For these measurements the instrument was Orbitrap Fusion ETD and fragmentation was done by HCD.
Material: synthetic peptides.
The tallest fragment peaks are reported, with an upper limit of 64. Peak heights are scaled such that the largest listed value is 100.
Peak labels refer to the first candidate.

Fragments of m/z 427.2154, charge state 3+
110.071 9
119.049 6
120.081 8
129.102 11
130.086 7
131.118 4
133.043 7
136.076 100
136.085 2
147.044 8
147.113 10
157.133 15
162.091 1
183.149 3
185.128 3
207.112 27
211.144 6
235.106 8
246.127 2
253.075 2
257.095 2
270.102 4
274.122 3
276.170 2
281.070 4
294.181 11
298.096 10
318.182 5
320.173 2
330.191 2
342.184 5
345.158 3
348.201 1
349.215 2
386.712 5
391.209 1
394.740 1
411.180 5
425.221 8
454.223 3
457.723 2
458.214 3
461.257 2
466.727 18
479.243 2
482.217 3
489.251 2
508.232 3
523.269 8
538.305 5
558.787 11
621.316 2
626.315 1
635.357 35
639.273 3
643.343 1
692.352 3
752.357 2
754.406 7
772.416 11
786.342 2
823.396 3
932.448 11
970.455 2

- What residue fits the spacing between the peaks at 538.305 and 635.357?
  The step is 97.052; proline (P) has residue mass 97.053 and matches it.

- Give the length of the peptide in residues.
  Its length is 10 residues.

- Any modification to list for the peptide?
  Yes. To be listed: carbamidomethylation on C4.

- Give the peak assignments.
  147.113	y1
294.181	y2
425.221	y3
538.305	y4
635.357	y5
318.182	y5++
772.416	y6
386.712	y6++
932.448	y7
466.727	y7++
523.269	y8++
558.787	y9++
235.106	b2
129.102	y1-H2O
130.086	y1-NH3
276.170	y2-H2O
458.214	y7-NH3++
207.112	a2
157.133	AI-CO internal
183.149	PL-CO internal
185.128	AI internal
211.144	PL internal
246.127	IC(cam)-CO internal
270.102	C(cam)H-CO internal
274.122	IC(cam) internal
298.096	C(cam)H internal
342.184	PLM internal
345.158	AIC(cam) internal
348.201	HPL internal
411.180	IC(cam)H internal
479.243	HPLM internal
482.217	AIC(cam)H internal
489.251	PLMF internal
508.232	IC(cam)HP internal
110.071	immonium H
120.081	immonium F
133.043	immonium C(cam)
136.076	immonium Y

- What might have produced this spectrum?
  YAIC(cam)HPLMFK - firm

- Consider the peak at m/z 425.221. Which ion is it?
  Identity of m/z 425.221: y3 - the last 3 residues (MFK), charge 1+.

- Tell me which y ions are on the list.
  y1, y2, y3, y4, y5, y6, y7, y8 and y9.

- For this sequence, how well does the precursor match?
  -0.7 ppm, based on a calculated m/z of 427.2157.

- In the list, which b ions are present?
  b2.